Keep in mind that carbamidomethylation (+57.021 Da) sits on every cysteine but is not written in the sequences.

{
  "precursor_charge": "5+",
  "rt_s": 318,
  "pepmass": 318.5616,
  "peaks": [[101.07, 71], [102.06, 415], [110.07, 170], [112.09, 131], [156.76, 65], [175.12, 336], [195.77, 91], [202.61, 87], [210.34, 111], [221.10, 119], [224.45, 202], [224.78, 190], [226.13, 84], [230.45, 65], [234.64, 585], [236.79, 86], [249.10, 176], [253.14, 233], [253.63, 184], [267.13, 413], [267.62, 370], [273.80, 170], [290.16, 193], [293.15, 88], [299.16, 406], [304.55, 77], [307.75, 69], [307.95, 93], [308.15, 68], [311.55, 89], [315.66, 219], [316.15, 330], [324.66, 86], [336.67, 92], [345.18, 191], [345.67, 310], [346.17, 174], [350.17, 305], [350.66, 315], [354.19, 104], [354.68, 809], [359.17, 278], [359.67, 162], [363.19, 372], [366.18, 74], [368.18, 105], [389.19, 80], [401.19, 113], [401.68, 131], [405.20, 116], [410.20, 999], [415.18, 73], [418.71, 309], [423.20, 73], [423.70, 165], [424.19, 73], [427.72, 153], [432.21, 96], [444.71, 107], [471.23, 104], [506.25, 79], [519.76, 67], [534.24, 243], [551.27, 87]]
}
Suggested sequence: QHREPSEQEHRR
Confidence in the match: 0.99
Mods: none | Chemical formula: C63H101N27O22 | Theoretical neutral mass: 1587.7614 Da | Mass error: +6.4 ppm | Protein: Smad nuclear-interacting protein 1 (SNIP1, Q8TAD8) | Residues: 123-134 | Taxon: Homo sapiens | Order not fixed by the main ion series: Q1-E4, H10-R11
Interpreted peaks:
ion	m/z
y1	175.12
y3++	234.64
y3+++	156.76
y4++	299.16
y5++	363.19
y6++	427.72
y7++	471.23
y8++	519.76
b4	551.27
b5++	324.66
b6++	368.18
y3-NH3++	226.13
y4-H2O++	290.16
y5-H2O++	354.19
y5-NH3++	354.68
y6-H2O++	418.71
b2-NH3	249.10
b3-NH3	405.20
b3-H2O++	202.61
b4-NH3	534.24
b4-H2O++	267.13
b4-NH3++	267.62
b5-H2O++	315.66
b5-NH3++	316.15
b6-H2O++	359.17
b6-NH3++	359.67
b7-H2O++	423.70
b7-NH3++	424.19
a1	101.07
immonium E	102.06
immonium H	110.07
immonium R-NH3	112.09

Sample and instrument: Sample species: Homo sapiens. Recorded for this sample: strain: U2OS; material: cells; method: Q Exactive HF; fraction: F0. For digestion, trypsin was used. Method used for fragmentation: HCD.